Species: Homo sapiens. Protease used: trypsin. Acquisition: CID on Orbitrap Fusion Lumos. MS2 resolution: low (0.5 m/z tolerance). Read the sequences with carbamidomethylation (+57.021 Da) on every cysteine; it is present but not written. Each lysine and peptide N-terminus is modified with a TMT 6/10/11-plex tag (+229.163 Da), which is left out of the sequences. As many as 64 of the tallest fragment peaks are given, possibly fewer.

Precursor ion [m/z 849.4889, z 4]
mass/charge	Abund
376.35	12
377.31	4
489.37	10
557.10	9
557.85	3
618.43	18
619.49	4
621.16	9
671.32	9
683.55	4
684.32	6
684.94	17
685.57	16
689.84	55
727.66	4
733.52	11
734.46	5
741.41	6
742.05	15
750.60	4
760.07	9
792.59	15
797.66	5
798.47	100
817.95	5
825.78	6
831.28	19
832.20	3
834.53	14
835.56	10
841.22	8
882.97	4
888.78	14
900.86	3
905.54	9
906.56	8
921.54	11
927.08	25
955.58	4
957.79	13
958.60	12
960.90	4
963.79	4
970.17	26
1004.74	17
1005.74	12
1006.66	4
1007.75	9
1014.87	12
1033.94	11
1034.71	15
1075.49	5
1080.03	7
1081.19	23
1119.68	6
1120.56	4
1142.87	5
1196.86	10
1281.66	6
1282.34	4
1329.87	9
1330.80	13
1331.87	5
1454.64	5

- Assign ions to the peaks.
  y1 +K at 376.35, y2 +I at 489.37, y3 +E at 618.43, y4 +D at 733.52, y5 +T at 834.53, y6 +A at 905.54, y7 +V at 1004.74, y8 +D at 1119.68, y10 +PI at 1329.87, y12 2+ +LK at 900.86, y13 2+ +N at 957.79, b8 2+ at 621.16, b9 2+ +Q at 684.94, b10 2+ +I at 741.41, b11 2+ +N at 798.47, b13 2+ +LK at 1033.94, b13 3+ at 689.84, y1 M+1 at 377.31, y3 M+1 at 619.49, y4 M+1 at 734.46, y7 M+1 at 1005.74, y8 M+1 at 1120.56

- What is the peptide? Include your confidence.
  RIPINCEQQINLKPIDVATDEIK (secure)

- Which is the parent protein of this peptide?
  Dedicator of cytokinesis protein 11 (DOCK11, Q5JSL3), residues 1901 to 1923.

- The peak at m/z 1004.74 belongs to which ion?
  The peak at m/z 1004.74 is y7: the last 7 residues (VATDEIK), charge 1+.

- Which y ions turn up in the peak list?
  y1, y2, y3, y4, y5, y6, y7, y8, y10, y12 and y13.

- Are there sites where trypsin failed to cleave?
  1, namely after R1.